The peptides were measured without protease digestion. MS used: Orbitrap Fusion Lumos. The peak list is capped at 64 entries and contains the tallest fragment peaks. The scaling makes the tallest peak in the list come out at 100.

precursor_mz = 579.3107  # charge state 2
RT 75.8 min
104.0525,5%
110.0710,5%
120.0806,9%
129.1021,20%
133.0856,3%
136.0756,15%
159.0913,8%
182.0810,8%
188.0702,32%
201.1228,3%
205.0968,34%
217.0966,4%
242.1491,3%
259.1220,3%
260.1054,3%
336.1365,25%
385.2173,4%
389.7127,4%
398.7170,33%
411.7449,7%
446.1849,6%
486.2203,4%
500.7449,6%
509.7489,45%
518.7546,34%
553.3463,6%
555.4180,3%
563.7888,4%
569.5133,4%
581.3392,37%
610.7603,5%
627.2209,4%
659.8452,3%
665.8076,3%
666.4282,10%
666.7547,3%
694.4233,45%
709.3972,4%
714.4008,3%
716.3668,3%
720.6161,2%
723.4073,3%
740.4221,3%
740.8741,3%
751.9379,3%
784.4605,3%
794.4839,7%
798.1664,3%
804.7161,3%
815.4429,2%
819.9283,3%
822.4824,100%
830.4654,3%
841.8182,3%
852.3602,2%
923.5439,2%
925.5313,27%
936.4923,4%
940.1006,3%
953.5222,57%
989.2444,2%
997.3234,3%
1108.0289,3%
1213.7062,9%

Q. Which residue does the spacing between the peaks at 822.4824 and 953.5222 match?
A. Spacing 131.0398 -> methionine (M), residue mass 131.0405.

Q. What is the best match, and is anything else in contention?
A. DRLPVIQMW
Est. probability: 0.99
Close rivals: n/a

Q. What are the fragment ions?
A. 104.05 is M immonium; 159.09 is W immonium; 205.10 is y1+; 242.15 is int(IQ); 260.11 is int(QM); 336.14 is y2+; 385.22 is b3+; 411.74 is b7++; 446.18 is y3-H2O+; 553.35 is a5+; 581.34 is b5+; 666.43 is a6+; 694.42 is b6+; 794.48 is a7+; 822.48 is b7+; 925.53 is a8+; 936.49 is b8-NH3+; 953.52 is b8+

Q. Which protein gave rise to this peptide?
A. Protein transport protein Sec31A (SEC31A, O94979), residues 236 to 244.

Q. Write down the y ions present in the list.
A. y1 and y2.

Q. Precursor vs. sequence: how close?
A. The mass error is +0.5 ppm, as the calculated m/z is 579.3104.